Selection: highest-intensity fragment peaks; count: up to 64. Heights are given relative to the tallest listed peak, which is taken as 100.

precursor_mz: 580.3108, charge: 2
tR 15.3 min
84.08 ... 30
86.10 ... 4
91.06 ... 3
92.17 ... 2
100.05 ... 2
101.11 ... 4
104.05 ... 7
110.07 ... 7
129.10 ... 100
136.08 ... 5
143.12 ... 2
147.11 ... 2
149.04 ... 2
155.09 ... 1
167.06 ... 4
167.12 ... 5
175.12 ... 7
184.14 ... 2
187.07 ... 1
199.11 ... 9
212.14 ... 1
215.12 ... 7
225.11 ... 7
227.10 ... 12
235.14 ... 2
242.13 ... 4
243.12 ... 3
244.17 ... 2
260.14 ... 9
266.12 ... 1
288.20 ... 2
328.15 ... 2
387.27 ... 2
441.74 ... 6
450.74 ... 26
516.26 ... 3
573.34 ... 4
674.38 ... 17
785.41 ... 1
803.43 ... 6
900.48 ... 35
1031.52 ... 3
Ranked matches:
#1 KMPETGEVIR [0.99]
Mods: none; Chemical formula: C49H86N14O16S; Bond coverage: 8 of 9; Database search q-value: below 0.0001; Source protein: Enoyl-[acyl-carrier-protein] reductase [NADH] (fabV, B6EHQ2); Species: Aliivibrio salmonicida; Measured neutral mass: 1158.607 Da; Order not fixed by the main ion series: G6-E7
Peaks accounted for:
84.08 ... 30 immonium K-NH3
86.10 ... 4 immonium L/I
91.06 ... 3 ?
92.17 ... 2 ?
100.05 ... 2 ?
101.11 ... 4 a1
104.05 ... 7 immonium M
110.07 ... 7 ?
129.10 ... 100 ?
136.08 ... 5 ?
143.12 ... 2 ?
147.11 ... 2 ?
149.04 ... 2 ?
155.09 ... 1 ?
167.06 ... 4 ?
167.12 ... 5 ?
175.12 ... 7 y1
184.14 ... 2 ?
187.07 ... 1 internal-GE
199.11 ... 9 internal-PE-CO
212.14 ... 1 ?
215.12 ... 7 ?
225.11 ... 7 ?
227.10 ... 12 internal-PE
235.14 ... 2 ?
242.13 ... 4 b2-H2O
243.12 ... 3 b2-NH3
244.17 ... 2 ?
260.14 ... 9 b2
266.12 ... 1 ?
288.20 ... 2 y2
328.15 ... 2 internal-PET
387.27 ... 2 y3
441.74 ... 6 y8-H2O(2+)
450.74 ... 26 y8(2+)
516.26 ... 3 y9(2+)
573.34 ... 4 y5
674.38 ... 17 y6
785.41 ... 1 y7-H2O
803.43 ... 6 y7
900.48 ... 35 y8
1031.52 ... 3 y9

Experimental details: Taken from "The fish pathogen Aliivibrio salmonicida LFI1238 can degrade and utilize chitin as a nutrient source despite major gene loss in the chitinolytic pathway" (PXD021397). The sample under study is from Aliivibrio salmonicida LFI1238. The sample: strain: LFI1238; medium: minimal medium with 1% beta-chitin as sole carbon source; time: mid-exponential phase. The digestion used trypsin. Spectra were acquired by HCD fragmentation; the instrument was Q Exactive.